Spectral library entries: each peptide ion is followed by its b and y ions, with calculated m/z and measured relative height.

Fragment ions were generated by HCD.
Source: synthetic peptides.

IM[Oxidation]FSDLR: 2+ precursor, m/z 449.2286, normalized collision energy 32
1) 175.1190,12 [y1]
2) 261.1267,11 [b2]
3) 288.2030,100 [y2]
4) 392.6866,2 [y6^2+]
5) 403.2299,5 [y3]
6) 408.1952,1 [b3]
7) 490.2620,16 [y4]
8) 610.2542,1 [b5]
9) 637.3304,73 [y5]
10) 784.3658,18 [y6]

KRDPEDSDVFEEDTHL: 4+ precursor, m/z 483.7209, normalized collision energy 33
1) 132.1019,25 [y1]
2) 269.1608,28 [y2]
3) 285.2033,1 [b2]
4) 313.6665,2 [b5^2+]
5) 370.2085,16 [y3]
6) 371.1799,8 [b6^2+]
7) 400.2303,12 [b3]
8) 414.6960,6 [b7^2+]
9) 440.2018,2 [b11^3+]
10) 445.6982,2 [y7^2+]
11) 472.2094,100 [b8^2+]
12) 485.2354,14 [y4]
13) 497.2831,1 [b4]
14) 521.7437,38 [b9^2+]
15) 595.2778,5 [b10^2+]
16) 596.2618,10 [y10^2+]
17) 614.2780,18 [y5]
18) 626.3256,5 [b5]
19) 659.7991,3 [b11^2+]
20) 741.3526,6 [b6]
21) 743.3206,15 [y6]
22) 828.3846,2 [b7]
23) 890.3890,1 [y7]
24) 943.4116,14 [b8]
25) 1042.4800,3 [b9]

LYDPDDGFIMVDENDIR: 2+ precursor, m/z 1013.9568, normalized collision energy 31
1) 175.1190,8 [y1]
2) 277.1547,11 [b2]
3) 288.2030,38 [y2]
4) 392.1816,15 [b3]
5) 403.2299,2 [y3]
6) 517.2729,10 [y4]
7) 646.3155,21 [y5]
8) 761.3424,42 [y6]
9) 776.3098,8 [b7]
10) 818.3696,60 [y14^2+]
11) 860.4108,43 [y7]
12) 875.8831,6 [y15^2+]
13) 923.3781,14 [b8]
14) 991.4513,100 [y8]
15) 1036.4622,6 [b9]
16) 1104.5354,64 [y9]
17) 1251.6038,19 [y10]
18) 1308.6252,31 [y11]
19) 1423.6522,16 [y12]
20) 1538.6792,6 [y13]
21) 1635.7319,26 [y14]
22) 1750.7589,7 [y15]

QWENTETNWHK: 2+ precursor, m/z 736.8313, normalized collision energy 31
1) 147.1128,36 [y1]
2) 284.1717,96 [y2]
3) 315.1452,48 [b2]
4) 444.1878,19 [b3]
5) 470.2510,41 [y3]
6) 515.2410,10 [y8^2+]
7) 579.7623,11 [y9^2+]
8) 584.2939,25 [y4]
9) 663.7785,32 [b10^2+]
10) 672.8020,8 [y10^2+]
11) 685.3416,87 [y5]
12) 814.3842,82 [y6]
13) 915.4319,77 [y7]
14) 1029.4749,98 [y8]
15) 1158.5175,100 [y9]

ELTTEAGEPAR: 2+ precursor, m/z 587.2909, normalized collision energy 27
1) 243.1339,44 [b2]
2) 343.2088,46 [y3]
3) 466.2276,22 [y9^2+]
4) 529.2729,74 [y5]
5) 600.3100,100 [y6]
6) 729.3526,70 [y7]
7) 830.4003,68 [y8]
8) 931.4479,68 [y9]